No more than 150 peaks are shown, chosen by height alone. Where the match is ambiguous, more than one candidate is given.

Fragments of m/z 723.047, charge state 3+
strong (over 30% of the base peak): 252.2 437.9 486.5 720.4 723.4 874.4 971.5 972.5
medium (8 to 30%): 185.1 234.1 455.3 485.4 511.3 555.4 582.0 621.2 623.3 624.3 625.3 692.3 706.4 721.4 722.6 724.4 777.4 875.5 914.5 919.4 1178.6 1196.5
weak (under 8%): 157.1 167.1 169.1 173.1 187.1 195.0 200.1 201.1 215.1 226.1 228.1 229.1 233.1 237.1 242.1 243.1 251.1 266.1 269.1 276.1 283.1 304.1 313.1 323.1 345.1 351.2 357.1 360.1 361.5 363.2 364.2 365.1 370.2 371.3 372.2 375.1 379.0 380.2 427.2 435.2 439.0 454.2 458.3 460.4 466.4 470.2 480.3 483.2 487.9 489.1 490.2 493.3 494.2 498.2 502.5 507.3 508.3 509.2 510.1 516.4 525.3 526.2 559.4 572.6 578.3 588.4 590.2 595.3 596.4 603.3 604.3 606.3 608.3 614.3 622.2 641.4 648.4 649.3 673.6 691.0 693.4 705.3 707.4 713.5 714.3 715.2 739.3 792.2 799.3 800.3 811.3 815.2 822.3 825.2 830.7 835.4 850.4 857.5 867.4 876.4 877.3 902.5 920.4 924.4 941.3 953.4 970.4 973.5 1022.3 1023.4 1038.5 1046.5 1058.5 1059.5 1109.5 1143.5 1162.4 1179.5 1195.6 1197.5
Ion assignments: 252.2 [y2] | 351.2 [y3] | 649.3 [y6] | 706.4 [y7] | 777.4 [y8] | 874.4 [y9] | 437.9 [y9++] | 971.5 [y10] | 486.5 [y10++] | 1058.5 [y11] | 715.2 [y15++] | 251.1 [b2] | 364.2 [b3] | 511.3 [b4] | 739.3 [b6] | 867.4 [b7] | 924.4 [b8] | 1038.5 [b9] | 1109.5 [b10] | 555.4 [b10++] | 1196.5 [b11] | 1178.6 [b11-H2O] | 234.1 [y2-H2O or b2-NH3] | 707.4 [y7 isotope] | 875.5 [y9 isotope] | 972.5 [y10 isotope] | 1059.5 [y11 isotope] | 1197.5 [b11 isotope]
Call: K(+8)NLFNNQGNASPPAGPSNVPK(+8), very high, 99%
Elemental formula: C81[13C]12H147N25[15N]4O30
Backbone bonds with an ion: 15 of 20
Precursor neutral mass: 2166.119 Da
Residues whose order the peaks leave open: K1-N2, P16-N18, P20-K21

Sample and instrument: Species: Homo sapiens. The spectra were recorded on Orbitrap Fusion. Low-resolution MS/MS; allow 0.5 m/z on fragment masses.